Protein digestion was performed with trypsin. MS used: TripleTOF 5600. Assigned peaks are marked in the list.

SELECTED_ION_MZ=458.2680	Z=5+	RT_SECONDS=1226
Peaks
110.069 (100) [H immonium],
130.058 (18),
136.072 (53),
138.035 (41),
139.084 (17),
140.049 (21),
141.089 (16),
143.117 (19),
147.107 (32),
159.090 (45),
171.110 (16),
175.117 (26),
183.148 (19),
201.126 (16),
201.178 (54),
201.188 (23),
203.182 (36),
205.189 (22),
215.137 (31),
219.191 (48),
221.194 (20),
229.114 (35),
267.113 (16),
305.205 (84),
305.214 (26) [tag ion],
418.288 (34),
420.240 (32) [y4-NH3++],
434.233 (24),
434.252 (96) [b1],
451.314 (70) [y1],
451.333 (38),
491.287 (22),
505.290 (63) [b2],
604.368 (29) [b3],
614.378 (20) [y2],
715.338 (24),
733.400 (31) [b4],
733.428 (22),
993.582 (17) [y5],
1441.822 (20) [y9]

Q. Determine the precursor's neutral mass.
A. Multiplying (m/z − 1.00728) by 5 gives a neutral mass of 2286.304 Da.

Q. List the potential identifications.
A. [iTRAQ8plex]-EAVELPLTHHELYK[iTRAQ8plex]
Chance of being right: 99%

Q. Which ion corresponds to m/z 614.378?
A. Ion: y2. m/z: 614.378. Corresponds to the last 2 residues (YK), charge 1+.

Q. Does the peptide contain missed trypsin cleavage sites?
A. No missed sites.

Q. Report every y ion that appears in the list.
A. y1, y2, y5 and y9.

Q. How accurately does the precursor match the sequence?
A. The m/z should be 458.2639 in theory, so the error is +8.8 ppm.